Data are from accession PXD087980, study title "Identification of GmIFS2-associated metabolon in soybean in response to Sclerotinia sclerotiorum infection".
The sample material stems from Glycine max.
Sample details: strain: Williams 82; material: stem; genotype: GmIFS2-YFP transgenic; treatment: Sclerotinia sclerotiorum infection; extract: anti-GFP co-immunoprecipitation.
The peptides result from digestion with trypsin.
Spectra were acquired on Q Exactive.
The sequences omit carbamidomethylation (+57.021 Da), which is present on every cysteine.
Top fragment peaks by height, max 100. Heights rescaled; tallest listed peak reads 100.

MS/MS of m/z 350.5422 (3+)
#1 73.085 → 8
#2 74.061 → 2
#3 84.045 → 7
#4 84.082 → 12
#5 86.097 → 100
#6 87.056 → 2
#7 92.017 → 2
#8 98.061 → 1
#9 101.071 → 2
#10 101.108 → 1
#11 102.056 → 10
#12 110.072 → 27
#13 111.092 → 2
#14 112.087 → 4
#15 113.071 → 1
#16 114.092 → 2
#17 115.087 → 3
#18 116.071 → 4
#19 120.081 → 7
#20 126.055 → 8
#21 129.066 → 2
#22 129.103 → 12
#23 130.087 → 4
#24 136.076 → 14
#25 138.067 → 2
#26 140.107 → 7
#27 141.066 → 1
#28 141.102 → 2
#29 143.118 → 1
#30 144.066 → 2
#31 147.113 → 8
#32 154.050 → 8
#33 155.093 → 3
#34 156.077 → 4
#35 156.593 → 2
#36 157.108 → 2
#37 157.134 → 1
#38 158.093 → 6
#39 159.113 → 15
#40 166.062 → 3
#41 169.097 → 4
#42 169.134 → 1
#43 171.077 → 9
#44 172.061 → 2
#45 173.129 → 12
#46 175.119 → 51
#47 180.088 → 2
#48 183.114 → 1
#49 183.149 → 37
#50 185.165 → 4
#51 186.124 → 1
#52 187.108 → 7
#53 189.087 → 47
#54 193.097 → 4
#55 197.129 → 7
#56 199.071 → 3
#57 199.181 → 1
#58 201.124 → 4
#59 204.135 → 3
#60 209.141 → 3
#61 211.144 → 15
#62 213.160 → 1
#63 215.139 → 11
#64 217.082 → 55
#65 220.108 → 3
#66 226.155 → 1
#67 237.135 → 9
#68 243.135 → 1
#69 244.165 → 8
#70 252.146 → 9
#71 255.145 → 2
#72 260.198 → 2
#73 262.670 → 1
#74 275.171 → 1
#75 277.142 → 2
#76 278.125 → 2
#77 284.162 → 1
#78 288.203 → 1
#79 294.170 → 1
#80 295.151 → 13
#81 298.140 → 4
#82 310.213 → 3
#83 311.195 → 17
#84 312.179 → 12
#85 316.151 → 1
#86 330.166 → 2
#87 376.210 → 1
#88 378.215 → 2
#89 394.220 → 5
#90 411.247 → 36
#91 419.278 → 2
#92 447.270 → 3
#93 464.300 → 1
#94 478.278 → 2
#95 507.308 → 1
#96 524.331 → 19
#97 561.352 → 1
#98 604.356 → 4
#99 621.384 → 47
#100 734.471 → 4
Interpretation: VSELPIVHR
Match probability: 99%
Modifications: none
Chemical formula: C47H80N14O13
Calculated monoisotopic mass: 1048.6029 Da
Precursor mass error: +1.8 ppm
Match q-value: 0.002
Neutral mass: 1048.605 Da
Cleavage: one end was not made by the enzyme
Identified fragments:
* 86.097 = Imm-L/I
* 217.082 = internal SE
* 175.119 = y1
* 621.384 = y5
* 189.087 = internal SE-CO
* 183.149 = internal LP-CO
* 411.247 = y3
* 110.072 = Imm-H
* 524.331 = y4
* 311.195 = y5²⁺
* 159.113 = a2
* 211.144 = internal LP
* 295.151 = y2-NH3
* 312.179 = y2
* 215.139 = internal EL-CO
* 102.056 = Imm-E
* 237.135 = internal VH
* 84.045 = Imm-E-H2O
* 187.108 = b2
* 158.093 = y1-NH3
* 394.220 = y3-NH3
* 112.087 = Imm-R-NH3
* 734.471 = y6
* 169.097 = b2-H2O
* 298.140 = b3-H2O
* 604.356 = y5-NH3
* 185.165 = internal IV-CO
* 310.213 = internal PIV
* 447.270 = internal PIVH
* 209.141 = internal VH-CO
* 199.071 = internal SE-H2O
* 157.108 = y1-H2O
* 330.166 = internal SEL
* 156.593 = y2²⁺
* 316.151 = b3
* 294.170 = y2-H2O
* 262.670 = y4²⁺
* 243.135 = internal EL
* 507.308 = y4-NH3
* 213.160 = internal IV